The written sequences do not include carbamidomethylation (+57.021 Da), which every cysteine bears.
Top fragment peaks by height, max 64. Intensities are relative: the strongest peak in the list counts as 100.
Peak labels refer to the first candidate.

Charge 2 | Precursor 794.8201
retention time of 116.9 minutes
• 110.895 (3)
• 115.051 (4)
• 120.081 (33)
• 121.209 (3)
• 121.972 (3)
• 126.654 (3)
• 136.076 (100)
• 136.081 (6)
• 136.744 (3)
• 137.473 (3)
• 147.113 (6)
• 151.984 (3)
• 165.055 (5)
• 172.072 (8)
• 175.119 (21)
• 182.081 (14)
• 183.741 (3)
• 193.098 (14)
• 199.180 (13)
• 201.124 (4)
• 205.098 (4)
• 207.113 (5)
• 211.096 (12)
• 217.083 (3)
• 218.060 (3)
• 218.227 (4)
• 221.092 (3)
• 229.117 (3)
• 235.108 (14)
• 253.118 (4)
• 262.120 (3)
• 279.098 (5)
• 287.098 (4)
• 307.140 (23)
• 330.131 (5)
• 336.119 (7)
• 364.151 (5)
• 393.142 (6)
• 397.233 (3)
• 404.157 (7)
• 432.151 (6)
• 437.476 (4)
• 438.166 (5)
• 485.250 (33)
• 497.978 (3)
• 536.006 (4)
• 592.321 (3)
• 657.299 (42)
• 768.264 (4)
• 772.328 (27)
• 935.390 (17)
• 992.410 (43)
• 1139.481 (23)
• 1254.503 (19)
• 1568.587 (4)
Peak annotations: [(175.119, "y1 +R"), (485.250, "y3 +FY"), (657.299, "y5 +GD"), (772.328, "y6 +D"), (935.390, "y7 +Y"), (992.410, "y8 +G"), (1139.481, "y9 +F"), (1254.503, "y10 +D"), (115.051, "b2 +GG"), (172.072, "b3 +G"), (432.151, "b5-18"), (193.098, "int GY-28"), (205.098, "int FG"), (221.092, "int GY"), (279.098, "int YD"), (336.119, "int GYD"), (393.142, "int GGYD"), (120.081, "F immonium"), (136.076, "Y immonium")]
What it could be:
  GGGYDFGYDGDFYR	secure
Precursor error: -0.6 ppm | Intensity explained: 68% | From protein: Collagen alpha-2(I) chain (COL1A2, P08123) | Position in protein: 1105-1118 | Taxon: Homo sapiens | Observed mass: 1587.626 Da | Cleavage: one end was not made by the enzyme

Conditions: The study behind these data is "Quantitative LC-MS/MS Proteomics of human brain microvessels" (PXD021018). The sample is from Homo sapiens. Sample conditions: material: brain microvessels; extract: tryptic peptides (FASP). Digested with trypsin. Fragmentation by HCD; spectra measured on Q Exactive HF.